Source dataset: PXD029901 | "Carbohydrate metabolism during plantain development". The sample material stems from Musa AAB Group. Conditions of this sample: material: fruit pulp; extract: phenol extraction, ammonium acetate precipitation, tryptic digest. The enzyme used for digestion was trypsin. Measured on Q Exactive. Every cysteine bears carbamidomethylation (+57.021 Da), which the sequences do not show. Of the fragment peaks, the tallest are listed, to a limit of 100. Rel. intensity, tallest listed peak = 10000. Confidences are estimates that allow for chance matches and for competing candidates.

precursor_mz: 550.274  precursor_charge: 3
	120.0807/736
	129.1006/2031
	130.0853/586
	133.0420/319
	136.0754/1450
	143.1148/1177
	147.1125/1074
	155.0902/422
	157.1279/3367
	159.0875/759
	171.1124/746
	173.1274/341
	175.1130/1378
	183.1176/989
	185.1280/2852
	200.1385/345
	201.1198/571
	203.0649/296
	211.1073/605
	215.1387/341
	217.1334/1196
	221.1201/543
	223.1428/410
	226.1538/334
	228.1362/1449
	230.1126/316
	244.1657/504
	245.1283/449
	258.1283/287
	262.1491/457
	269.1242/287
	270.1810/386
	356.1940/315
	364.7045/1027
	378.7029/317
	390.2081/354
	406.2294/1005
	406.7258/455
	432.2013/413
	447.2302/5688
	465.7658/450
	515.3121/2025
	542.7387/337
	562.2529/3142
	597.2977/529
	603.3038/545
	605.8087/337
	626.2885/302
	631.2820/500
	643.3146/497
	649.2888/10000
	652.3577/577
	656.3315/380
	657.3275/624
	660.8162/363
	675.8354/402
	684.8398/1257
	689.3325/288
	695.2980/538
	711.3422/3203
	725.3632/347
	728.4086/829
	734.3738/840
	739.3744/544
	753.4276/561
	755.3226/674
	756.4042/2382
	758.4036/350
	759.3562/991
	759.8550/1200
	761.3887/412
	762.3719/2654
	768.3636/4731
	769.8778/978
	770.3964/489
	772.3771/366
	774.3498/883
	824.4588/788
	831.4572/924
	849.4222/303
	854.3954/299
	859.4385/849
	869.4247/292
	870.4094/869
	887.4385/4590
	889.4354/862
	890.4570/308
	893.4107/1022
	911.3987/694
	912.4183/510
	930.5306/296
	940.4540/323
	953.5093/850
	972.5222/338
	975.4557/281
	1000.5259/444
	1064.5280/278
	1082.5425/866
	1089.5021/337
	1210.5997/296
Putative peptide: INTDRGVMISDGQSR
Confidence: 70%
Competing matches: INTDRGVMLSDGQSR, 30%
Leucine and isoleucine cannot be told apart here.
Observed mass: 1647.800 Da
Peak assignments, taking the likeliest candidate: 649.29: y6 | 447.23: y4 | 768.36: y14++ | 887.44: b8 | 711.34: y13++ | 562.25: y5 | 762.37: y7 | 756.40: b7 | 228.14: b2 | 759.86: y14-NH3++ | 893.41: y8 | 759.36: y14-H2O++ | 870.41: b8-NH3 | 859.44: a8 | 728.41: a7 | 657.33: b6 | 211.11: b2-NH3 | 603.30: y11++ | 739.37: b7-NH3 | 631.28: y6-H2O | 262.15: y2 | 245.13: y2-NH3 | 1000.53: b9 | 660.82: y12++ | 390.21: y3 | 200.14: a2 | 972.52: a9 | 378.70: b7++ | 203.06: internal-SD | 869.42: b8-H2O | 975.46: y9-NH3